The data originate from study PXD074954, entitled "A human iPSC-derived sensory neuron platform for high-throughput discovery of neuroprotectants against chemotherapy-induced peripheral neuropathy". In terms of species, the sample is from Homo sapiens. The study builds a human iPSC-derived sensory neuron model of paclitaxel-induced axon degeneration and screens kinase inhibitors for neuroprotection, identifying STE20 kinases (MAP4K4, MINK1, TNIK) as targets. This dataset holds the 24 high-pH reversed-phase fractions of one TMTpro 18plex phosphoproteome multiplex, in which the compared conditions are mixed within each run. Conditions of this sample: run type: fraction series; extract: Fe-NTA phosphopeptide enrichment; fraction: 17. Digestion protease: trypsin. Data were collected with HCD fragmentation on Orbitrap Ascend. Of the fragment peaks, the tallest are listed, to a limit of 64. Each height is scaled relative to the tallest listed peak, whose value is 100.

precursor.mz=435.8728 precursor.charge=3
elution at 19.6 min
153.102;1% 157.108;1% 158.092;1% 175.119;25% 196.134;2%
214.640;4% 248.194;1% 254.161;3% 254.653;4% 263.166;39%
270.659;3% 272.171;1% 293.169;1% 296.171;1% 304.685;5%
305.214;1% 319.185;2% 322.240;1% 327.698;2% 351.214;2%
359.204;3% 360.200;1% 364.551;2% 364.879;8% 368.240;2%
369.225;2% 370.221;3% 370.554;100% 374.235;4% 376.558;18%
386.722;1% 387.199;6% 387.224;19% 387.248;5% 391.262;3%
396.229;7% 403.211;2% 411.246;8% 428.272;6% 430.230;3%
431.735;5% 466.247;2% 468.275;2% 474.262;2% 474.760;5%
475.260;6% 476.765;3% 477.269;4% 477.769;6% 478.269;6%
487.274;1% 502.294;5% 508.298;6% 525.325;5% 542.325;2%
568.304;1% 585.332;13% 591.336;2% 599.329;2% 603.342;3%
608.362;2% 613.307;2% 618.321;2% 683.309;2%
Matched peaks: 175.119 -> y(1) +R; 428.272 -> y(3) +PR; 214.640 -> y(3)(2+); 525.325 -> y(4) +P; 263.166 -> y(4)(2+); 157.108 -> y(1)-H2O; 158.092 -> y(1)-NH3; 411.246 -> y(3)-NH3; 508.298 -> y(4)-NH3; 254.653 -> y(4)-NH3(2+); 608.362 -> y(5)-H3PO4; 304.685 -> y(5)-H3PO4(2+); 502.294 -> b(2)-H3PO4; 683.309 -> b(3)-H3PO4; 403.211 -> p-H3PO4(3+); 351.214 -> int PPR; 305.214 -> whole tag
Peptide matches:
* [TMTpro]-S[Phospho]QT[Phospho]PPRR [high]
Precursor mass error: +0.1 ppm | Bond coverage: 3 of 6 | Protein: Serine/arginine repetitive matrix protein 2 (SRRM2, Q9UQ35) | Protein positions: 790-796 | Residues whose order the peaks leave open: S1-T3, P5-R6